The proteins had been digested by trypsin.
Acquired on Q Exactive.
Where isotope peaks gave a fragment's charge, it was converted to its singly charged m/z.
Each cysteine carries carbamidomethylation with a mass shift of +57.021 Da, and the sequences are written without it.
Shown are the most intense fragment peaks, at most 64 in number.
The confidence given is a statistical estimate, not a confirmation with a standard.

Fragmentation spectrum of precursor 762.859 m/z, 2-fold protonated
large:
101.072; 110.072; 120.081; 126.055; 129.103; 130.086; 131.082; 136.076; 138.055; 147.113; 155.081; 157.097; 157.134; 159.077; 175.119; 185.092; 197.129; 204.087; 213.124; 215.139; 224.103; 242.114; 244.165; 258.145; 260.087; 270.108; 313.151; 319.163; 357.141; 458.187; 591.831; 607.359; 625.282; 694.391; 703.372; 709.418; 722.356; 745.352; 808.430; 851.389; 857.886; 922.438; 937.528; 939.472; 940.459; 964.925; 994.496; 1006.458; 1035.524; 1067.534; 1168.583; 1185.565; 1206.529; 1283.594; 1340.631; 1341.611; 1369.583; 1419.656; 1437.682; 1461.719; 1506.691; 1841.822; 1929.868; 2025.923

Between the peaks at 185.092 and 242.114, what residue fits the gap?
The two peaks differ by 57.022; this matches glycine (G), residue mass 57.021.

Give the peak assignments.
175.119: y1 | 607.359: y5 | 694.391: y6 | 808.430: y7 | 939.472: y8 | 1067.534: y9 | 1168.583: y10 | 1283.594: y11 | 1340.631: y12 | 1437.682: y13 | 185.092: b2 | 242.114: b3 | 357.141: b4 | 458.187: b5 | 922.438: y8-17 | 1419.656: y13-18 | 224.103: b3-18 | 157.097: a2 | 155.081: internal PG | 270.108: internal PGD | 101.072: imm Q | 120.081: imm F

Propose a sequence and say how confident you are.
SPGDTQMNSSFVVR (confidence 99%)

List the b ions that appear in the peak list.
b2, b3, b4 and b5.

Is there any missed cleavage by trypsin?
Missed cleavages: none.